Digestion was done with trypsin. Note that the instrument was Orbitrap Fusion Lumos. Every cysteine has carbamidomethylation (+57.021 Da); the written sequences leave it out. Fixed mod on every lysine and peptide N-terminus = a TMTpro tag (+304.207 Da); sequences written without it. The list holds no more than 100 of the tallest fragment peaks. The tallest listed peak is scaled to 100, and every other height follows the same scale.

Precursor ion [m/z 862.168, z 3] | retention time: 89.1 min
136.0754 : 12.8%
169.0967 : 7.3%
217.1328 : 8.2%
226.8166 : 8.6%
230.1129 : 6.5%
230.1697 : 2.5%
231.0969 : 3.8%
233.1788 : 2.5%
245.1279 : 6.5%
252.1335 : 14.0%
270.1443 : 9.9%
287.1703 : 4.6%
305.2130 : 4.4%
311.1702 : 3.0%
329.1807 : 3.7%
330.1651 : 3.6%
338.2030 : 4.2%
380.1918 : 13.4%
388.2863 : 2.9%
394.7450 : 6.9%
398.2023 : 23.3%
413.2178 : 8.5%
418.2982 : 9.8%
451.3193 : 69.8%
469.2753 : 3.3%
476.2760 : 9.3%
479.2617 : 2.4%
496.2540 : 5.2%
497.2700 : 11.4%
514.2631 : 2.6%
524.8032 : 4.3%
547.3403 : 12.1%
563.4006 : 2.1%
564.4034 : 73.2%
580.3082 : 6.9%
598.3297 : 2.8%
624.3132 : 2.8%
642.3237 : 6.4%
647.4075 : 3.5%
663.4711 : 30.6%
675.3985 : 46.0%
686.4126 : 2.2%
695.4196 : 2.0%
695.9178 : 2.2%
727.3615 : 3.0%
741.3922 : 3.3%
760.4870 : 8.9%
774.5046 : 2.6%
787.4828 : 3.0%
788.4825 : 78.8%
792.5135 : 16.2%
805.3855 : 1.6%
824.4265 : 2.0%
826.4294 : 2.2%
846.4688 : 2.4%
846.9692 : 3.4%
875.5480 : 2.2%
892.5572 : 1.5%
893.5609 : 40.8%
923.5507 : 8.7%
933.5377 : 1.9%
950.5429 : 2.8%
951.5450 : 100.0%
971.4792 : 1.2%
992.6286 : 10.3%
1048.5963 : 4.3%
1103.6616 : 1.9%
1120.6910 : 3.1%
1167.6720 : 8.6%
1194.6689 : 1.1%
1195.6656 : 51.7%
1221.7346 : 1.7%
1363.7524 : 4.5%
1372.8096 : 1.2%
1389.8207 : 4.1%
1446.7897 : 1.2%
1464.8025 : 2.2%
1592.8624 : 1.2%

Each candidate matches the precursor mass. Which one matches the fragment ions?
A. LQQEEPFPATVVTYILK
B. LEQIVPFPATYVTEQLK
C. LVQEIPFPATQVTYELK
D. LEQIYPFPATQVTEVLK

Best fit: D
Looking at matched b and y ions, we get 3 for A, 6 for B, 3 for C and 20 for D.

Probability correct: 99%
Labelled peaks: 451.3193 is y1 | 564.4034 is y2 | 663.4711 is y3 | 792.5135 is y4 | 893.5609 is y5 | 992.6286 is y6 | 1120.6910 is y7 | 1221.7346 is y8 | 1389.8207 is y10 | 695.4196 is y10²⁺ | 418.2982 is b1 | 547.3403 is b2 | 675.3985 is b3 | 788.4825 is b4 | 951.5450 is b5 | 1048.5963 is b6 | 1195.6656 is b7 | 1363.7524 is b9 | 1464.8025 is b10 | 1592.8624 is b11 | 774.5046 is y4-H2O | 875.5480 is y5-H2O | 1103.6616 is y7-NH3 | 1372.8096 is y10-NH3 | 686.4126 is y10-H2O²⁺ | 933.5377 is b5-H2O | 1446.7897 is b10-H2O | 647.4075 is a3 | 760.4870 is a4 | 923.5507 is a5 | 1167.6720 is a7 | 169.0967 is int PA | 217.1328 is int PF-CO | 230.1129 is int TQ | 231.0969 is int TE | 245.1279 is int PF | 252.1335 is int PAT-H2O | 270.1443 is int PAT | 311.1702 is int TQV-H2O | 329.1807 is int TQV | 330.1651 is int VTE | 398.2023 is int PATQ | 413.2178 is int PFPA | 497.2700 is int PATQV | 514.2631 is int PFPAT | 642.3237 is int PFPATQ | 136.0754 is immonium Y | 305.2130 is intact tag | 695.9178 is y10²⁺ iso1